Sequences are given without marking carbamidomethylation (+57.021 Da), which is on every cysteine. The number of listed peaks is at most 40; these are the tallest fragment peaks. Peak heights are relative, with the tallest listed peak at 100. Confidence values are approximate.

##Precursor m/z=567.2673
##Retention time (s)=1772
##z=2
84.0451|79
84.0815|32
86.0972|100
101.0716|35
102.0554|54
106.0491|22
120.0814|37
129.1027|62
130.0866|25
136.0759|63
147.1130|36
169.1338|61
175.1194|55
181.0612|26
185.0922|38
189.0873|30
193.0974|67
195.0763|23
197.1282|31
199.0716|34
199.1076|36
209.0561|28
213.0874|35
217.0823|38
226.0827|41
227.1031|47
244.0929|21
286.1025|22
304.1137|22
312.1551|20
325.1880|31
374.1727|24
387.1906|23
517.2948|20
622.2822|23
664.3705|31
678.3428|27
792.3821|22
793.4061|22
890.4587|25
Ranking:
  ENPEFLQEK (prob. 90%)
PTMs: none
Mass error: -17.6 ppm
From protein: Pitrilysin metalloproteinase 1 (PITRM1, A0ABI7Z466)
Species: Felis catus
Precursor neutral mass: 1132.520 Da
Order not shown by the fragments: E1-N2, L6-E8
Annotated peaks:
m/z 84.0451: immonium E-H2O
m/z 84.0815: immonium K-NH3
m/z 86.0972: immonium L/I
m/z 101.0716: immonium Q
m/z 102.0554: a1
m/z 120.0814: immonium F
m/z 129.1027: y1-H2O
m/z 130.0866: y1-NH3
m/z 147.1130: y1
m/z 226.0827: b2-H2O
m/z 244.0929: b2
m/z 374.1727: PEF internal
m/z 387.1906: y3-NH3
m/z 517.2948: y4
m/z 664.3705: y5
m/z 793.4061: y6
m/z 890.4587: y7

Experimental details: The sample material stems from Felis catus. Recorded for this sample: material: brain tissue; health: healthy. Enzyme used for proteolysis: trypsin. The fragmentation method was HCD, and the measurements were made on Q Exactive HF.